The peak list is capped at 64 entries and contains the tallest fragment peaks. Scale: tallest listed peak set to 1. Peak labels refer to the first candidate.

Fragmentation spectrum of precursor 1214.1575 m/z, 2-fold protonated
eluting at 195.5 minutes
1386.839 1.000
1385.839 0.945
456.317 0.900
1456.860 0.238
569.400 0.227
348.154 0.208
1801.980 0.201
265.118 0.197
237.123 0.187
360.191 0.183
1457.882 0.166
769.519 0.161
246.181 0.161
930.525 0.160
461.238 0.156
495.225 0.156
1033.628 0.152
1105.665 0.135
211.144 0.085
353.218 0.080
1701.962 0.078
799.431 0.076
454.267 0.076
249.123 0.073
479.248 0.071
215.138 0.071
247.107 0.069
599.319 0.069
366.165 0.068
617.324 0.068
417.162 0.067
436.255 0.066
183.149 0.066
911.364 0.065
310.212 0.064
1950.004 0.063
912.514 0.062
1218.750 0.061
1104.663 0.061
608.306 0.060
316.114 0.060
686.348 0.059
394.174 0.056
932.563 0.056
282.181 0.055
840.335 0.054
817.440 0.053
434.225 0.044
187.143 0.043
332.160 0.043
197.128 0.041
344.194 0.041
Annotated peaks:
246.18: y2
456.32: y4
569.40: y5
769.52: y7
1033.63: y9
1104.66: y10
1385.84: y13
1456.86: y14
1801.98: y17
215.14: b2
479.25: b4
197.13: b2-H2O
360.19: b3-H2O
461.24: b4-H2O
608.31: b5-H2O
187.14: a2
183.15: internal LP-CO
211.14: internal LP
237.12: internal TY-CO
247.11: internal TY-H2O
249.12: internal TF
265.12: internal TY
282.18: internal PAL
310.21: internal PIV
316.11: internal DEA
348.15: internal TYT-H2O
353.22: internal APAL
366.17: internal TYT
417.16: internal TDEA
454.27: internal PALAT
617.32: internal PALATY
1386.84: y13 M+1
Candidate sequences:
  ITYTFTDEAPALATYSLLPIVK (99%)
Modifications: none; Chemical formula: C115H179N23O34; Monoisotopic mass: 2426.2985 Da; Precursor error: +0.8 ppm; Explained intensity: 80%; Bond coverage: 11 of 21; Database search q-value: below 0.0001; Taxon: Pseudomonas aeruginosa; Precursor neutral mass: 2426.300 Da; Order not fixed by the main ion series: I1-T2, Y3-T4, T6-E8, P10-L12, T14-Y15, S16-L17, P19-I20, V21-K22

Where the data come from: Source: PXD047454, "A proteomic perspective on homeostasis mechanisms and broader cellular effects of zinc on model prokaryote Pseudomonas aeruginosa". The sample comes from Pseudomonas aeruginosa PAO1. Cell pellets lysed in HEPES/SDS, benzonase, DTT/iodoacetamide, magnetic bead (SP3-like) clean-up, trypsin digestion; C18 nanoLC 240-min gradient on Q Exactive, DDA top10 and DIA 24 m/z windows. Sample details: material: cells; medium: M9 minimal medium; time: 16 h (mid-log phase). The sample was digested using trypsin. The experiment used Q Exactive as its mass spectrometer.